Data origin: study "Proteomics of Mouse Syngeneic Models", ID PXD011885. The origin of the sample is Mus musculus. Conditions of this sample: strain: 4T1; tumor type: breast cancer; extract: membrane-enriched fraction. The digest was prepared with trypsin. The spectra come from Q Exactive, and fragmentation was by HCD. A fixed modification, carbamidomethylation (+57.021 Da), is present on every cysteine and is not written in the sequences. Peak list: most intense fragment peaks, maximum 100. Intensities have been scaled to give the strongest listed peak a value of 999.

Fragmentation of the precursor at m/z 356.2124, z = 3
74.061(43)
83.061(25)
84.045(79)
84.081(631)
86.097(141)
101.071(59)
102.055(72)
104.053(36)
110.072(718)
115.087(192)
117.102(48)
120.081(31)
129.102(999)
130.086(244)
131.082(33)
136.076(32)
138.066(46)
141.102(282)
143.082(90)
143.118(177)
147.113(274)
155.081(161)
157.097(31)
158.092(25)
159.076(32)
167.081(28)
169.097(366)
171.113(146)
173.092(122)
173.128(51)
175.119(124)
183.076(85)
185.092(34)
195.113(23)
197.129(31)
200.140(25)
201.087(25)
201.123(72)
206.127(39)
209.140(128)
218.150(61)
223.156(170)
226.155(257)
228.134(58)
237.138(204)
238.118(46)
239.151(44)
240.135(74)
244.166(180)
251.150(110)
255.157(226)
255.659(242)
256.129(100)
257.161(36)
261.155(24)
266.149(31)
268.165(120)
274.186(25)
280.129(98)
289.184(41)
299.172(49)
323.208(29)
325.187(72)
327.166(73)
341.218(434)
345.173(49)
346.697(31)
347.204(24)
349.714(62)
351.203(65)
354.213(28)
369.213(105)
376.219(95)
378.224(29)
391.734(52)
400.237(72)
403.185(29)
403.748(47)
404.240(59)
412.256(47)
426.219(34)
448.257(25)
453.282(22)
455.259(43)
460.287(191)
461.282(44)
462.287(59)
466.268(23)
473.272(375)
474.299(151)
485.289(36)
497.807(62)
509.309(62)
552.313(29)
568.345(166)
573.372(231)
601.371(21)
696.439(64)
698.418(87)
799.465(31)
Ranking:
1) PAVTPKPSAAK, 0.90
Elemental formula: C48H83N13O14 | Monoisotopic mass: 1065.6182 Da | Matched intensity: 46% | Backbone bonds with an ion: 10 of 10 | Observed mass: 1065.615 Da | Order taken from the database: none
Fragment annotation: 147.113 = y1, 74.061 = y1^2+, 218.150 = y2, 289.184 = y3, 376.219 = y4, 473.272 = y5, 237.138 = y5^2+, 601.371 = y6, 698.418 = y7, 349.714 = y7^2+, 799.465 = y8, 400.237 = y8^2+, 485.289 = y10^2+, 169.097 = b2, 268.165 = b3, 369.213 = b4, 466.268 = b5, 129.102 = y1-H2O, 130.086 = y1-NH3, 200.140 = y2-H2O, 201.123 = y2-NH3, 455.259 = y5-H2O, 228.134 = y5-H2O^2+, 351.203 = b4-H2O, 448.257 = b5-H2O, 141.102 = a2, 341.218 = a4, 238.118 = int(PSA-H2O), 256.129 = int(PSA), 323.208 = int(PKP), 327.166 = int(PSAA), 552.313 = int(PKPSAA), 84.081 = K-NH3 immonium